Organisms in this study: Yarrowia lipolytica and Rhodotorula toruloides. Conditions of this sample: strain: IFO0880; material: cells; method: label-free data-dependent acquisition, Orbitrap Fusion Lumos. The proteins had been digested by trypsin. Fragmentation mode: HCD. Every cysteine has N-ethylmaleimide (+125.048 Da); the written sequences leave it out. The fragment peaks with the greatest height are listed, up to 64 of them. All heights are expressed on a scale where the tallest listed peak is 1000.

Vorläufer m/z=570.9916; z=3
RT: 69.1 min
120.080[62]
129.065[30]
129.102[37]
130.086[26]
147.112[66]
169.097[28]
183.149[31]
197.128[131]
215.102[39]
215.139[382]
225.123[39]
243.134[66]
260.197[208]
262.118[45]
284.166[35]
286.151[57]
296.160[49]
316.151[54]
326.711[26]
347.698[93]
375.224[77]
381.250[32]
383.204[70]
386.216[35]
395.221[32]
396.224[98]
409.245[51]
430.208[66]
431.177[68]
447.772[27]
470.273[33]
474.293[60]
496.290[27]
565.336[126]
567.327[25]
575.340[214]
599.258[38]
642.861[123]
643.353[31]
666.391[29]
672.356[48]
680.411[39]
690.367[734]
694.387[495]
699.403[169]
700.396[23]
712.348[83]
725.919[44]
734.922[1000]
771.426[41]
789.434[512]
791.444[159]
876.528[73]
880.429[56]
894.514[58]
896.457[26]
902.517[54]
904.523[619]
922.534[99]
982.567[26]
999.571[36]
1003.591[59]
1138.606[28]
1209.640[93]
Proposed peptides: {"EIALREPLVDTVDLK": 0.99}
Modifications: none; Molecular formula: C76H131N19O25; Calculated monoisotopic mass: 1709.9564 Da; Precursor mass error: -2.0 ppm; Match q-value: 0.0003
Peak assignments: 734.922 = y13++, 690.367 = y6+, 904.523 = b8-H2O+, 789.434 = y7+, 694.387 = b6-H2O+, 215.139 = a2+, 575.340 = y5+, 260.197 = y2+, 699.403 = y12++, 791.444 = b7-H2O+, 642.861 = y11++, 922.534 = b8+, 396.224 = b7-H2O++, 347.698 = b6-H2O++, 375.224 = y3+, 383.204 = int(REP), 431.177 = int(DTVD), 243.134 = b2+, 147.112 = y1+, 474.293 = y4+, 1003.591 = b9-H2O+, 286.151 = int(RE), 902.517 = y8+, 316.151 = int(VDT), 409.245 = b4-H2O+, 296.160 = b3-H2O+, 672.356 = y6-H2O+, 725.919 = y13-H2O++, 771.426 = y7-H2O+, 225.123 = b2-H2O+, 215.102 = int(VD), 129.102 = y1-H2O+, 999.571 = y9+, 386.216 = y7-H2O++, 470.273 = int(ALRE), 395.221 = y7++, 496.290 = int(LREP), 130.086 = y1-NH3+